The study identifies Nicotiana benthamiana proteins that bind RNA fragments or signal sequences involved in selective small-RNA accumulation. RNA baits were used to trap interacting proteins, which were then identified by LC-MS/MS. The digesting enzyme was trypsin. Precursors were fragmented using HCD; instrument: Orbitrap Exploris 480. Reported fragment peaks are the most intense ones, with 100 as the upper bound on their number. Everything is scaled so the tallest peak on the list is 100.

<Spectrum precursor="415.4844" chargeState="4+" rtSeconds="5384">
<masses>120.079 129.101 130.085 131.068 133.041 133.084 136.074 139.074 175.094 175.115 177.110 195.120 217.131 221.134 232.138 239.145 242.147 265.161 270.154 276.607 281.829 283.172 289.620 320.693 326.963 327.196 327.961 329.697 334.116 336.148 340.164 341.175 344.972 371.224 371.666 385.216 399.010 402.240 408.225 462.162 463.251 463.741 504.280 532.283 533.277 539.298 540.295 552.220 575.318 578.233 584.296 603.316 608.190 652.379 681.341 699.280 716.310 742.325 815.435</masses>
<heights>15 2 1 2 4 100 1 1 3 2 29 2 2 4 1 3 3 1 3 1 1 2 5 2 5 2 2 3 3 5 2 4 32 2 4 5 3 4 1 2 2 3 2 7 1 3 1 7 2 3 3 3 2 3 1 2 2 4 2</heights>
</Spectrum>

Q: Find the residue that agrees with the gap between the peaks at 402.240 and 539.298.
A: A gap of 137.058 fits histidine (H), residue mass 137.059.

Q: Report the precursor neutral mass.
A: The m/z less the proton mass (1.00728), all multiplied by 4, is 1657.908 Da.

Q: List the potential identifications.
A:
- RVEFALQYIHGIGR (confidence 0.99)

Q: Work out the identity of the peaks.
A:
  120.079 b2-NH3^2
  532.283 b4
  385.216 b3
  402.240 y4
  603.316 b5
  463.741 y8-NH3^2
  539.298 y5
  652.379 y6
  270.154 y5^2
  239.145 b2-NH3
  815.435 y7
  175.115 y1
  232.138 y2
  136.074 imm. Y
  408.225 y7^2

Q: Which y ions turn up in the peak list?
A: y1, y2, y4, y5, y6 and y7.

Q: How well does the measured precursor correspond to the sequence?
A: Using the theoretical m/z of 415.4836, one obtains an error of +1.9 ppm.

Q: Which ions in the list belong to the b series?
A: b3, b4 and b5.

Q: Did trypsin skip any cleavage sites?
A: Missed cleavages: 1; C-terminal to R1.